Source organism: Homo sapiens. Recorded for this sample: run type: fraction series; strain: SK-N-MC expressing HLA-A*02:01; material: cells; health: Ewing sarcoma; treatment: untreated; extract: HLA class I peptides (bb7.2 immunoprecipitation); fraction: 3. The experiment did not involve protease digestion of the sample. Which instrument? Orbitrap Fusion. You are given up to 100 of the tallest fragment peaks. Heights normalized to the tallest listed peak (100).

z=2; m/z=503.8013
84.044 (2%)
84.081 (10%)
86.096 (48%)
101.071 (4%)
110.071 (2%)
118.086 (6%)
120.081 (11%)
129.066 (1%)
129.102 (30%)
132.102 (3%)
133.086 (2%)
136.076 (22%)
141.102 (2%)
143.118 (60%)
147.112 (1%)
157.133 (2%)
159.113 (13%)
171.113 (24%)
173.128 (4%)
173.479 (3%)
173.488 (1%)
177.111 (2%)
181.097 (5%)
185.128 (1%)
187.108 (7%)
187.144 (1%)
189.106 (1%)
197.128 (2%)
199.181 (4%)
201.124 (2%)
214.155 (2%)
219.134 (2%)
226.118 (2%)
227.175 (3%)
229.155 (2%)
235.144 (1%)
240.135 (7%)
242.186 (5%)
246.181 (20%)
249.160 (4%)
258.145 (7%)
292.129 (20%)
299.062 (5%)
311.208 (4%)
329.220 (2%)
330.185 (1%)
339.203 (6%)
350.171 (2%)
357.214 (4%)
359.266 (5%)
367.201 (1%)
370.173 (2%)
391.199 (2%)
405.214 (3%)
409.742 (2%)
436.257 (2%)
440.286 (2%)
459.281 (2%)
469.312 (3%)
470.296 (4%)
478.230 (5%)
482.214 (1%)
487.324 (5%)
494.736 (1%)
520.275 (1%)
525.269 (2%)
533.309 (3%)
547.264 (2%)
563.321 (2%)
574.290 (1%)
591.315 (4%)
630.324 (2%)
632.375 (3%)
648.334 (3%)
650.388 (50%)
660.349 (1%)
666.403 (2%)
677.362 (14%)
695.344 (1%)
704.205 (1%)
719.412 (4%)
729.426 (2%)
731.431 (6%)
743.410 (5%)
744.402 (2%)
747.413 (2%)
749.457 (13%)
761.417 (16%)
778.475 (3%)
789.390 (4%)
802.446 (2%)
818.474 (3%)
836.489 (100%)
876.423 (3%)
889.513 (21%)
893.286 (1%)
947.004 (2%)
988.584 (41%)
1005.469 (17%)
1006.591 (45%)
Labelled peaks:
y1 +V 118.086
y2 +K 246.181
y3 +I 359.266
y4 +Q 487.324
y5 +Y 650.388
y6 +V 749.457
y7 +S 836.489
b2 +GL 171.113
b3 +S 258.145
b4 +V 357.214
b5 +Y 520.275
b6 +Q 648.334
b7 +I 761.417
b8 +K 889.513
y2-NH3 229.155
y4-H2O 469.312
y4-NH3 470.296
y7-H2O 818.474
y7-H2O²⁺ 409.742
b3-H2O 240.135
b4-H2O 339.203
b6-H2O 630.324
b7-H2O 743.410
b8-H2O²⁺ 436.257
a2 143.118
a4 329.220
precursor 1006.591
int SV-CO 159.113
int LS-CO 173.128
int SV 187.108
int LS 201.124
int IK 242.186
int YQ 292.129
int SVY 350.171
int VYQ 391.199
int YQI 405.214
int SVYQ 478.230
int YQIK 533.309
imm Q-NH3 84.044
imm K-NH3 84.081
imm L/I 86.096
imm Q 101.071
imm Y 136.076
Assignment: GLSVYQIKV
Assignment confidence: 0.99
Calculated mass: 1005.5859 Da; Precursor error: +2.1 ppm; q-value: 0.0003; Taxon: Homo sapiens; Residues whose order the peaks leave open: G1-L2